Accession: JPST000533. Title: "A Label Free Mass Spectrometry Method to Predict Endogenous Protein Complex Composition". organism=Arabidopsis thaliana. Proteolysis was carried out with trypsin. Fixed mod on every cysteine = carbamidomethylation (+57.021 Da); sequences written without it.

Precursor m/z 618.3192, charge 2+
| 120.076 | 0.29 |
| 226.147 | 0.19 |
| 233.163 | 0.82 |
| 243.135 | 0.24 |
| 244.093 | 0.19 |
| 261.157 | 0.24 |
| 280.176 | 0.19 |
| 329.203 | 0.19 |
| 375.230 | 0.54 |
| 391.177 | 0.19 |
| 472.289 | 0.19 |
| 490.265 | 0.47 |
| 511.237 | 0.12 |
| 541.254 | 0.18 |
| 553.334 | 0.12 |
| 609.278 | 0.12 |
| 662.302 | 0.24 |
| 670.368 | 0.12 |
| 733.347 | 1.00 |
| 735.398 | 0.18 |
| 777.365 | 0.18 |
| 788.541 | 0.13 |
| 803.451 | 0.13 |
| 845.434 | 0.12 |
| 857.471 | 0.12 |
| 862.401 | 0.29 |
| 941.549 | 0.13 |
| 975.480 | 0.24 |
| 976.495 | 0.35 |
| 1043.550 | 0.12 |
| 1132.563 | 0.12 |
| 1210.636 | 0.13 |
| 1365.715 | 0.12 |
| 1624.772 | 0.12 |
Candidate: LFLEAGDDLSR
Assignment confidence: near certain
Modified residues: none | Share of listed intensity explained: 53% | Precursor neutral mass: 1234.624 Da | Order not shown by the fragments: L1-F2, G6-D7, L9-R11
Assigned peaks: 733.35 -> y7; 233.16 -> a2; 375.23 -> y3; 490.27 -> y4; 862.40 -> y8; 662.30 -> y6; 243.14 -> LE internal; 261.16 -> b2; 975.48 -> y9; 244.09 -> AGD internal